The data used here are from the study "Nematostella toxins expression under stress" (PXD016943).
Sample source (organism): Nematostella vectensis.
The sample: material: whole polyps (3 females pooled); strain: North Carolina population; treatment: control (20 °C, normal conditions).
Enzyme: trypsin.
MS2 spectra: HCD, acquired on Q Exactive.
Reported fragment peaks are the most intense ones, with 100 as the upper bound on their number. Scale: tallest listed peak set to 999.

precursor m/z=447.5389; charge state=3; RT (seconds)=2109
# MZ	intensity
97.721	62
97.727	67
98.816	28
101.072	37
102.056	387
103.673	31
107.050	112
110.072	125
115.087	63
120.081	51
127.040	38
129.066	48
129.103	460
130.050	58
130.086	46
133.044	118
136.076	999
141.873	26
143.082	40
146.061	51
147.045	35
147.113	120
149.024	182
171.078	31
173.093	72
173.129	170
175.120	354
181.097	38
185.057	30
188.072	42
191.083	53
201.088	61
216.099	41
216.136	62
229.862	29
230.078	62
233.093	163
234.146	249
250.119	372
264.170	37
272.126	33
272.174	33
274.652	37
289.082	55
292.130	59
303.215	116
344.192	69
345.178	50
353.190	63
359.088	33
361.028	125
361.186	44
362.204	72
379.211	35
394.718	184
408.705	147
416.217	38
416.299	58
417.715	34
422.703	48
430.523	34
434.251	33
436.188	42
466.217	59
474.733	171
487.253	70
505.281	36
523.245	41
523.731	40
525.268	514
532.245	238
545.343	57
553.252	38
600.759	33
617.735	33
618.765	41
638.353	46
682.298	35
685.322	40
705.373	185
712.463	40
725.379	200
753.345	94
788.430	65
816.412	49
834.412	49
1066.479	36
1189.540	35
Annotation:
immonium Y 136.076
immonium E 102.056
a2 250.119
y1 175.120
y8^2+ 532.245
y5 705.373
y7^2+ 474.733
y6-18^2+ 408.705
immonium C(cam) 133.044
y2 303.215
y5^2+ 353.190
y7-17^2+ 466.217
y3 416.299
y4 545.343
y6-18 816.412
y6 834.412
y8-18^2+ 523.245
y8-17^2+ 523.731
y4-18^2+ 264.170
y6^2+ 417.715
Sequences that fit:
  NYDNEC(+57.02)ELKR: near certain
Mods: carbamidomethylation on C6
Formula: C54H85N17O21S
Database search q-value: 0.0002